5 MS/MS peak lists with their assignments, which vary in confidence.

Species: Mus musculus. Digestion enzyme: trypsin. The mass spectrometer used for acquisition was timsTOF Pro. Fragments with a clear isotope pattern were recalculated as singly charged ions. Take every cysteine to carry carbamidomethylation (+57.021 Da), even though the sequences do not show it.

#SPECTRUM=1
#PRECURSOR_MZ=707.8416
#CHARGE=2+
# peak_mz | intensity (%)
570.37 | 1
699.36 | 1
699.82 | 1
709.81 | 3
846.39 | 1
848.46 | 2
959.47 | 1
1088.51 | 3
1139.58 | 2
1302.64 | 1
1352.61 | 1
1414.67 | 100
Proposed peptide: GW(diox)YQYDKPLGR
Probability correct: 0.40
Explained peaks:
mz,ion
570.37,y5
848.46,y7
1139.58,y9
1414.67,precursor

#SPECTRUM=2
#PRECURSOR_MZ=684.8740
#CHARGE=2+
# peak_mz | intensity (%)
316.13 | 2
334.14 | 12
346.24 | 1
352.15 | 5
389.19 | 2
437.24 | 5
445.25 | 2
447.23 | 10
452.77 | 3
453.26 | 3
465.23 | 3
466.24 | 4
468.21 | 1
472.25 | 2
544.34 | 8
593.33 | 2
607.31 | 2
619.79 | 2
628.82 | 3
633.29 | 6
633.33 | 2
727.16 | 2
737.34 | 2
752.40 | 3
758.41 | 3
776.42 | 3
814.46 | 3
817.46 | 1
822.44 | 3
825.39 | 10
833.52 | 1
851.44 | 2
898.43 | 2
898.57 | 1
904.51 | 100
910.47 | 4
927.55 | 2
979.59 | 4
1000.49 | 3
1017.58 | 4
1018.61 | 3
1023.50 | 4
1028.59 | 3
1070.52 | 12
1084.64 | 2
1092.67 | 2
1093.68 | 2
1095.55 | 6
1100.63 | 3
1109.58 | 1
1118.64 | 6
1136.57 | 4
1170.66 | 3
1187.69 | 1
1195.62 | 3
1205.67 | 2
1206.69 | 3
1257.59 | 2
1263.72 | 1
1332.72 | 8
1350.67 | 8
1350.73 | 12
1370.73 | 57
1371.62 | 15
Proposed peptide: YSTIPK(hib)FGIEK
Probability correct: 0.90
Explained peaks:
mz,ion
334.14,b3-H2O
352.15,b3
437.24,a4
447.23,b4-H2O
452.77,y7++
465.23,b4
593.33,y5
758.41,b6-H2O
776.42,b6
904.51,y7
1017.58,y8
1100.63,y9-H2O
1118.64,y9
1205.67,y10

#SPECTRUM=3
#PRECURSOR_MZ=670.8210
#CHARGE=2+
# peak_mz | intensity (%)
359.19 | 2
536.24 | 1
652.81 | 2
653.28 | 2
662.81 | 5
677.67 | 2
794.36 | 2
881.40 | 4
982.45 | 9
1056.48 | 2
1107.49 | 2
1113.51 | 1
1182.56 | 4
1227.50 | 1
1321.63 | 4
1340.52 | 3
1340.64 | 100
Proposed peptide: TGK(lac)TSTWSGESK
Probability correct: 0.40
Explained peaks:
mz,ion
359.19,b3
794.36,y7
881.40,y8
982.45,y9
1107.49,b10
1182.56,y10

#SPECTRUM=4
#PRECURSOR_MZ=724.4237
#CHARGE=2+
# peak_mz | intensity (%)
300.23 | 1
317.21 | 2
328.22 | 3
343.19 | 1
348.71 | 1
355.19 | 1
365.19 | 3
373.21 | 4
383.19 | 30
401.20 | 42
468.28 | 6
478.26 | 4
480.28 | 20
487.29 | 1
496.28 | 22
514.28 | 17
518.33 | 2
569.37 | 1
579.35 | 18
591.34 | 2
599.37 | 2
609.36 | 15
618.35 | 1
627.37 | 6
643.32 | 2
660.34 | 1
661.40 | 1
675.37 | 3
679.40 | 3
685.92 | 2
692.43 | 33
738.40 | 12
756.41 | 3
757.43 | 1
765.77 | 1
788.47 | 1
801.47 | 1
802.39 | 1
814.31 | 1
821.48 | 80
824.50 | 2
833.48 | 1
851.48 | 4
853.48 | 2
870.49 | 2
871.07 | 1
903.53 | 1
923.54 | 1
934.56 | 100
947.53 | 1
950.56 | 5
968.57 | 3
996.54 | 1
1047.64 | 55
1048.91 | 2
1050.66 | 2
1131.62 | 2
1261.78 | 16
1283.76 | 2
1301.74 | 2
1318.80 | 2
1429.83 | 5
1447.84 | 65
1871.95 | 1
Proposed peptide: EGK(hib)LLELVYGIK
Probability correct: 0.90
Explained peaks:
mz,ion
317.21,y3
328.22,int. K(hib)L
373.21,a3
383.19,b3-H2O
401.20,b3
480.28,y4
496.28,b4-H2O
514.28,b4
579.35,y5
609.36,b5-H2O
627.37,b5
692.43,y6
738.40,b6-H2O
756.41,b6
821.48,y7
851.48,b7-H2O
934.56,y8
950.56,b8-H2O
968.57,b8
1047.64,y9
1131.62,b9
1261.78,y10
1301.74,b11
1318.80,y11
1447.84,precursor

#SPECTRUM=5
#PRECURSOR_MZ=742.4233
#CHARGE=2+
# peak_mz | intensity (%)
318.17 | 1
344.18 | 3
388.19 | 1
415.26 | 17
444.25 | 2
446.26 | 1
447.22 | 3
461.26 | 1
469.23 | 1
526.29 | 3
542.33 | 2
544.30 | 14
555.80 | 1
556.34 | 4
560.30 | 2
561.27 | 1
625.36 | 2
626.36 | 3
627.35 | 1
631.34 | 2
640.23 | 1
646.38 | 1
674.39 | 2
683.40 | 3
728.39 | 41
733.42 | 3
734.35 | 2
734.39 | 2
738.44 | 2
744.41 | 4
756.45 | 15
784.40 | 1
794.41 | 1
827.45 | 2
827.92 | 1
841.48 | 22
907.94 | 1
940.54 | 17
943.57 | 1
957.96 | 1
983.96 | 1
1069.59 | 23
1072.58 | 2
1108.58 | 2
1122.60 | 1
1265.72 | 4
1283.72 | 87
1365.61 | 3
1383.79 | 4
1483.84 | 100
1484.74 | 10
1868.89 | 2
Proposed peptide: TVK(hib)EVLPALEGNK
Probability correct: 0.90
Explained peaks:
mz,ion
344.18,int. K(hib)E
415.26,b3
447.22,y4
526.29,b4-H2O
544.30,b4
556.34,int. K(hib)EVL
560.30,y5
625.36,b5-H2O
631.34,y6
728.39,y7
733.42,precursor-H2O++
738.44,b6-H2O
756.45,b6
841.48,y8
940.54,y9
1069.59,y10
1265.72,y11-H2O
1283.72,y11
1483.84,precursor